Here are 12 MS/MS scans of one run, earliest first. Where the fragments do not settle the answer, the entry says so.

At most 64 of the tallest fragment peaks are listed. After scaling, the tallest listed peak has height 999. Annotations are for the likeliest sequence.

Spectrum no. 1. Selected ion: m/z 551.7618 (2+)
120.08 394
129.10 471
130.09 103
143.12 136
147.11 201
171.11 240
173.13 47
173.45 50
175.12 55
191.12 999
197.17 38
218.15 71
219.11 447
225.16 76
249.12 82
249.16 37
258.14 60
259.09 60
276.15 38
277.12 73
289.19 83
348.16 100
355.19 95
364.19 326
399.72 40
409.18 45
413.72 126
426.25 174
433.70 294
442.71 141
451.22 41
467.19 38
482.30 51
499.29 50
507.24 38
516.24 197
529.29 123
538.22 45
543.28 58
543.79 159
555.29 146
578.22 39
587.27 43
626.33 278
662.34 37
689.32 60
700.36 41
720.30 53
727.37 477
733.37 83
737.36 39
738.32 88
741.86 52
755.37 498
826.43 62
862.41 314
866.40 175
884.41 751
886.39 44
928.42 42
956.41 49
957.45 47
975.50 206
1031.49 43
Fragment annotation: imm(F) = 120.08, y1-18 = 129.10, y1-17 = 130.09, y1 = 147.11, a2 = 191.12, y2 = 218.15, b2 = 219.11, internal FE-28 = 249.12, internal EE = 259.09, internal FE = 277.12, y3 = 289.19, b3 = 348.16, internal AEHA = 409.18, y4 = 426.25, y8-18^2 = 433.70, y8^2 = 442.71, y9-18^2 = 507.24, y9^2 = 516.24, y5 = 555.29, y6 = 626.33, y7-18 = 737.36, y7 = 755.37, y8-18 = 866.40, y8 = 884.41, a9 = 928.42, b9 = 956.41, y9 = 1031.49
Candidates, best first:
1. AFEEAEHAAK (99%)

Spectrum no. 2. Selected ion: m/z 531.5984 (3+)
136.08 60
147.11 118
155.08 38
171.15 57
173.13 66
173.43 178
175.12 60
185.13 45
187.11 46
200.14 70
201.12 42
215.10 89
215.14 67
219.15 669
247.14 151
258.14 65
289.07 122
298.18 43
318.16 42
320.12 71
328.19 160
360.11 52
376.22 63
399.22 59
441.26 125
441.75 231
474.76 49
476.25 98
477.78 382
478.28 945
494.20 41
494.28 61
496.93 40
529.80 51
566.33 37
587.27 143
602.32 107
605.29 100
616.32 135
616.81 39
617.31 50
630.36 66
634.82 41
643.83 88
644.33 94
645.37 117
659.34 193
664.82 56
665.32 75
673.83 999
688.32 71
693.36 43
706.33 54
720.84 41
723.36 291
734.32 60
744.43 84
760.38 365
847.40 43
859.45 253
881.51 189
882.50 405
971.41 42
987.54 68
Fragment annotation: no ion series assigned
Candidates, best first: unassigned

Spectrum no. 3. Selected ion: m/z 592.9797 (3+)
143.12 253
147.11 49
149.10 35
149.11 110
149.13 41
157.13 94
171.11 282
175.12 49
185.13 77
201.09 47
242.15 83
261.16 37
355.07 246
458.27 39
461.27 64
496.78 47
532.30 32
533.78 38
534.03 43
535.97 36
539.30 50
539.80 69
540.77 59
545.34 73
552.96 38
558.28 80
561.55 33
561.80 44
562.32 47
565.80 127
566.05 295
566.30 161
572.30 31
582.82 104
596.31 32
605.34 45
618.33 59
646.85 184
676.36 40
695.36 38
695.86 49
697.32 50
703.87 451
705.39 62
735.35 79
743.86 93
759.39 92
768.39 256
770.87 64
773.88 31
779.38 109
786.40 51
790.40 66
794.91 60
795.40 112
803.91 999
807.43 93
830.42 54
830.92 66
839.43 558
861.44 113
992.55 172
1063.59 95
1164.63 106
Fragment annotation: a2 = 143.12, internal LA-28 = 157.13, b2 = 171.11, y1 = 175.12, internal LA = 185.13, internal AE = 201.09, b3 = 242.15, y8^2 = 496.78, y9^2 = 532.30, y4 = 545.34, y10^2 = 582.82, y11^2 = 618.33, y12^2 = 646.85, y13-17^2 = 695.36, y13-17^2 iso1 = 695.86, b8-17 = 697.32, y13^2 = 703.87, y14-18^2 = 759.39, y14^2 = 768.39, y6-17 = 790.40, y15-18^2 = 794.91, y15-17^2 = 795.40, y15^2 = 803.91, y6 = 807.43, y16-18^2 = 830.42, y16-17^2 = 830.92, y16^2 = 839.43, y8 = 992.55, y9 = 1063.59, y10 = 1164.63
Candidates, best first:
1. VAAENGATAGKFDLAK[Carboxymethyl]R (70%)

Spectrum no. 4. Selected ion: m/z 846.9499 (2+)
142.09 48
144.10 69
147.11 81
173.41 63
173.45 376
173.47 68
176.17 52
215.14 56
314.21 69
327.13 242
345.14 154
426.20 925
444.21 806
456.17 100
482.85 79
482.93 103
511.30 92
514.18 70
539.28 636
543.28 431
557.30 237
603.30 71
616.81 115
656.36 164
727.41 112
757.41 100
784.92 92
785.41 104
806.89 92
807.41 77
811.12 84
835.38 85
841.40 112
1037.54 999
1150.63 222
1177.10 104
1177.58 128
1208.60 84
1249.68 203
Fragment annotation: y1 = 147.11, b3-18 = 327.13, b3 = 345.14, b4-18 = 426.20, b4 = 444.21, b5 = 543.28, b6 = 656.36, y10 = 1037.54, y11 = 1150.63, y12 = 1249.68
Candidates, best first:
1. [Formyl]-SQTVVIPVGSIENHGK (35%)

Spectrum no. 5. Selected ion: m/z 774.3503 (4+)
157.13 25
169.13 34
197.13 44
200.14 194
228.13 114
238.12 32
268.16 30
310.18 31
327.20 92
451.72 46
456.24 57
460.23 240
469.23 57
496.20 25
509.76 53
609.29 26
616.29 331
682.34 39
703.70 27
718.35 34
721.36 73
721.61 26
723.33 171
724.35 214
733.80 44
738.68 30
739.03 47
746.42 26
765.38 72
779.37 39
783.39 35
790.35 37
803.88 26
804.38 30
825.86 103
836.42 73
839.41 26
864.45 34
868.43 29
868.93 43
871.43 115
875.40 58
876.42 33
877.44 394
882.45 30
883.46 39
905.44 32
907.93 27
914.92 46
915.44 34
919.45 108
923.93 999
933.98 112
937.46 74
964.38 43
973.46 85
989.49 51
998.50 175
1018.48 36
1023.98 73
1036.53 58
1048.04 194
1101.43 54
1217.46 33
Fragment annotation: no ion series assigned
Candidates, best first: unidentified

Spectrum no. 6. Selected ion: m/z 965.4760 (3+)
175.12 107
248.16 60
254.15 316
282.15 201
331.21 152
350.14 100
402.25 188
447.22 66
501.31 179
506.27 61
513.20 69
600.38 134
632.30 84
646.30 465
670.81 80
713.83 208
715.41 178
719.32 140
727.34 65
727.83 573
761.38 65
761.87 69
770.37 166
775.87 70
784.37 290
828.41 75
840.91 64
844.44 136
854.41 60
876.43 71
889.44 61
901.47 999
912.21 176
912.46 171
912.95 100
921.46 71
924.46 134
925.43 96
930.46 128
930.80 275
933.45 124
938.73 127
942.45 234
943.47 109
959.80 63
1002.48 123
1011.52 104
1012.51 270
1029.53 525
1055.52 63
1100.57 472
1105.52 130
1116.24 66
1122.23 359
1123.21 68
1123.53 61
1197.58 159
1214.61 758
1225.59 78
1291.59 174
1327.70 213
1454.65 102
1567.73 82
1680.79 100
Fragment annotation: y1 = 175.12, y3 = 331.21, internal YGE = 350.14, y4 = 402.25, y5 = 501.31, y10-18^2 = 506.27, internal YGEY = 513.20, y6 = 600.38, b12^2 = 646.30, y7 = 715.41, b13-17^2 = 719.32, b13^2 = 727.83, b14-17^2 = 775.87, b14^2 = 784.37, b15^2 = 840.91, y8 = 844.44, y9 = 901.47, b9-18 = 924.46, b9-17 = 925.43, b17^2 = 933.45, b9 = 942.45, precursor-17^3 = 959.80, y10-18 = 1011.52, y10-17 = 1012.51, y10 = 1029.53, y11 = 1100.57, b10 = 1105.52, y12-17 = 1197.58, y12 = 1214.61, b12 = 1291.59, y13 = 1327.70, b13 = 1454.65, b14 = 1567.73, b15 = 1680.79
Candidates, best first:
1. NPSTGEK[Carboxymethyl]GIYGEYLINAQGEDVVAGVR (65%)

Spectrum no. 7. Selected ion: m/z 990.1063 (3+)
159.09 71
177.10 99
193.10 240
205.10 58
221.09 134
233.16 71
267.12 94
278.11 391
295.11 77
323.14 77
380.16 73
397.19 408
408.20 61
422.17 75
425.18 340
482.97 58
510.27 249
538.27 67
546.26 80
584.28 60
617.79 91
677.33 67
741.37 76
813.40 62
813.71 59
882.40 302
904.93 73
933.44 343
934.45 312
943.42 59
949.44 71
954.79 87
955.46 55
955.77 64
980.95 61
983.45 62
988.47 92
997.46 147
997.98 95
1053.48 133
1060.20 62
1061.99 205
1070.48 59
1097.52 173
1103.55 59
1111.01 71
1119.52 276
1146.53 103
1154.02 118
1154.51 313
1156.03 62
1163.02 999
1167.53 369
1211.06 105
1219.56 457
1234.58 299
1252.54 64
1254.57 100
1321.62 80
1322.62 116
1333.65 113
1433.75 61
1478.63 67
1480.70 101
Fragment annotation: imm(W) = 159.09, a2 = 267.12, b2 = 295.11, b3 = 408.20, y3 = 422.17, y10^2 = 584.28, y7 = 882.40, y8 = 983.45, y9 = 1070.48, y10 = 1167.53, b12-18 = 1252.54, y11 = 1254.57
Candidates, best first:
1. MYIANATGC[+58.0055]SSIWGNSSPSTPYTVNC[+58.0055]K (90%)

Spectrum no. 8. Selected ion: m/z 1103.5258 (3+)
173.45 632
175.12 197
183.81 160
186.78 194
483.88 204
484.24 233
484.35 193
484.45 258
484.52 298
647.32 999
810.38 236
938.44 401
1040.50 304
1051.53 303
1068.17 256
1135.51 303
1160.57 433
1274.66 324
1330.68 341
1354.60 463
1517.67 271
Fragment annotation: y1 = 175.12, y5 = 647.32, y6 = 810.38, y8 = 938.44, y10-18 = 1135.51, b10 = 1160.57, b12 = 1330.68, y12 = 1354.60, y13 = 1517.67
Candidates, best first:
1. DKYPNPAFQVIGPSYLYSNNTGAYPC[+58.0055]LTR isolated at M+1 (90%)

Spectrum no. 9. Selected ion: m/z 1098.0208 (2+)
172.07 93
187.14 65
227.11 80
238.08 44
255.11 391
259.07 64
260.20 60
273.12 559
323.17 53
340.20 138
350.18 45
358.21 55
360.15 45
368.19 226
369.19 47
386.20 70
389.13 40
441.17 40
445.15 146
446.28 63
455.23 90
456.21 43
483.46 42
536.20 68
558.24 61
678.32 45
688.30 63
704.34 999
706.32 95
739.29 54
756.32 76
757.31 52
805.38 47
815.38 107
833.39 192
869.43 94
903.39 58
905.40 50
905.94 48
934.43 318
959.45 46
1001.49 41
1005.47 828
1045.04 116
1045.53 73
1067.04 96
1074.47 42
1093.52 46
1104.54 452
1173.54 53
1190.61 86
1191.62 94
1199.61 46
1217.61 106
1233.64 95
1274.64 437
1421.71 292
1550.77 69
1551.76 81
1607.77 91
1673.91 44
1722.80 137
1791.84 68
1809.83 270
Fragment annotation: b2 = 172.07, b3-18 = 255.11, internal PC[+58.0055] = 259.07, y2 = 260.20, b3 = 273.12, a4 = 358.21, b4-18 = 368.19, b4 = 386.20, internal SN[+0.9840]GE = 389.13, internal PC[+58.0055]W = 445.15, y3 = 446.28, b5-18 = 455.23, b5-17 = 456.21, y5 = 704.34, b8-18 = 756.32, y6-18 = 815.38, y6 = 833.39, b9-18 = 903.39, y7 = 934.43, y8 = 1005.47, b11-17 = 1074.47, y9 = 1104.54, b12-17 = 1173.54, y10-18 = 1199.61, y10 = 1217.61, y11 = 1274.64, y12 = 1421.71, y13 = 1550.77, y14 = 1607.77, y15 = 1722.80, y16 = 1809.83
Candidates, best first:
1. GNTISN[+0.9840]GEFGLVATEPC[+58.0055]WIK (90%)

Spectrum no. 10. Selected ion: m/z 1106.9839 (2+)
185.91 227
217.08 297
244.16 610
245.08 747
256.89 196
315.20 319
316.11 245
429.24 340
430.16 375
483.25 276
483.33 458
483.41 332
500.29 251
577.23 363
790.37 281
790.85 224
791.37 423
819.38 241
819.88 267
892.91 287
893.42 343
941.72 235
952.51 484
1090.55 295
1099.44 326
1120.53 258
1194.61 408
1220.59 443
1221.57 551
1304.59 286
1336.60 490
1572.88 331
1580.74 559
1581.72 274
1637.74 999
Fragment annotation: a2 = 217.08, y2 = 244.16, b2 = 245.08, y3 = 315.20, b3 = 316.11, y4 = 429.24, b4 = 430.16, y5-17 = 483.25, b5 = 577.23, y14^2 = 790.37, y11 = 1220.59
Candidates, best first:
1. DEANFGPFDTEDDFLANAPK (90%)

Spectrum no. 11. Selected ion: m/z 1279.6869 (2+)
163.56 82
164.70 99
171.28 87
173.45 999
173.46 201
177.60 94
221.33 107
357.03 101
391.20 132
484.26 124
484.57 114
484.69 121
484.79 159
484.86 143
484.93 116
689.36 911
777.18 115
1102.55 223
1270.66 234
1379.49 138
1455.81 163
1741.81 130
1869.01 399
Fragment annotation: b3 = 391.20, y6 = 689.36, b9 = 1102.55, precursor-17^2 = 1270.66, y13 = 1455.81, b16 = 1869.01
Candidates, best first:
1. NYLITERPDVILNIVDGTNLER isolated at M+1 (60%)

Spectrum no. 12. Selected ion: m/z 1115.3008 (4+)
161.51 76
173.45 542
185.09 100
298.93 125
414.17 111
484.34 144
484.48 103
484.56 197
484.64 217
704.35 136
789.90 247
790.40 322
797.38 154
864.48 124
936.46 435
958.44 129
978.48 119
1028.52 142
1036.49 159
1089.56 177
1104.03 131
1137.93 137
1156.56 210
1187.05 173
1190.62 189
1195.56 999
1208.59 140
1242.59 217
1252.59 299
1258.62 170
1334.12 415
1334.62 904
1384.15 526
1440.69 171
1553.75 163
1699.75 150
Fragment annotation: b15^2 = 789.90, b15^2 iso1 = 790.40, y20^3 = 797.38, y8 = 936.46, y20-17^2 = 1187.05, y20^2 = 1195.56, y21^2 = 1252.59, y22^2 = 1334.12, y22^2 iso1 = 1334.62
Candidates, best first:
1. AKIDLSQYGITGTTEIVYNPSYETLFEEETKPTLEGYEK isolated at M+1 (60%)

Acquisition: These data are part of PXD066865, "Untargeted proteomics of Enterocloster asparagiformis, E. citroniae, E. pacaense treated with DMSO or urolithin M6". The sample: material: cell lysate; treatment: vehicle (DMSO); time: 4 h. Proteins were digested with trypsin. Spectrometer: Orbitrap Fusion.